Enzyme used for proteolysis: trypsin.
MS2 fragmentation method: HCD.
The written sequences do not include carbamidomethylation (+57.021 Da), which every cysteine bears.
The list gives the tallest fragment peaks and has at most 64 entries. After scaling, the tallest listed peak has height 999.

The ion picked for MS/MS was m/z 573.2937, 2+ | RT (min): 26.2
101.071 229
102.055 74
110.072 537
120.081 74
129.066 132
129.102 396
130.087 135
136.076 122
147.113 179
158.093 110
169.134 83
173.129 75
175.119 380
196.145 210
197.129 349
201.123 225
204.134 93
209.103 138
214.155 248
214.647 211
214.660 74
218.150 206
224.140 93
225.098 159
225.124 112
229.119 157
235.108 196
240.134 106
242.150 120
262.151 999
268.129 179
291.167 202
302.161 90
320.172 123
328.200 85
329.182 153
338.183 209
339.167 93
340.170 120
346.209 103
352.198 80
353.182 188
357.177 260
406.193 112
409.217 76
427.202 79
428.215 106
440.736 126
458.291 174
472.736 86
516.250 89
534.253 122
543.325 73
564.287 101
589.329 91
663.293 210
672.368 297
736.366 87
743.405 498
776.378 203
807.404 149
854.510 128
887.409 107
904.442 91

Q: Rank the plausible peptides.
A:
  QIQLEQDSGK 99%

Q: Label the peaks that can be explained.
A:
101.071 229 [a1]
102.055 74 [imm(E)]
110.072 537 [unknown]
120.081 74 [unknown]
129.066 132 [unknown]
129.102 396 [y1-H2O]
130.087 135 [y1-NH3]
136.076 122 [unknown]
147.113 179 [y1]
158.093 110 [unknown]
169.134 83 [unknown]
173.129 75 [unknown]
175.119 380 [unknown]
196.145 210 [unknown]
197.129 349 [unknown]
201.123 225 [unknown]
204.134 93 [y2]
209.103 138 [unknown]
214.155 248 [a2]
214.647 211 [unknown]
214.660 74 [unknown]
218.150 206 [unknown]
224.140 93 [b2-H2O]
225.098 159 [unknown]
225.124 112 [b2-NH3]
229.119 157 [unknown]
235.108 196 [unknown]
240.134 106 [unknown]
242.150 120 [b2]
262.151 999 [unknown]
268.129 179 [unknown]
291.167 202 [y3]
302.161 90 [unknown]
320.172 123 [unknown]
328.200 85 [unknown]
329.182 153 [unknown]
338.183 209 [unknown]
339.167 93 [unknown]
340.170 120 [unknown]
346.209 103 [unknown]
352.198 80 [b3-H2O]
353.182 188 [b3-NH3]
357.177 260 [unknown]
406.193 112 [y4]
409.217 76 [unknown]
427.202 79 [unknown]
428.215 106 [unknown]
440.736 126 [unknown]
458.291 174 [unknown]
472.736 86 [unknown]
516.250 89 [unknown]
534.253 122 [y5]
543.325 73 [unknown]
564.287 101 [precursor-H2O++]
589.329 91 [unknown]
663.293 210 [y6]
672.368 297 [unknown]
736.366 87 [unknown]
743.405 498 [unknown]
776.378 203 [y7]
807.404 149 [unknown]
854.510 128 [unknown]
887.409 107 [y8-NH3]
904.442 91 [y8]

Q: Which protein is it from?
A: Glutamyl-tRNA(Gln) amidotransferase subunit B, mitochondrial (gatb, Q7T010, Danio rerio), residues 183 to 192 (shared; other genes: 1).

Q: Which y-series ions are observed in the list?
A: y1, y2, y3, y4, y5, y6, y7 and y8.

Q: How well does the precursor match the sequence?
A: Computed m/z 573.2935, giving +0.4 ppm error.

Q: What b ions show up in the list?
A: b2.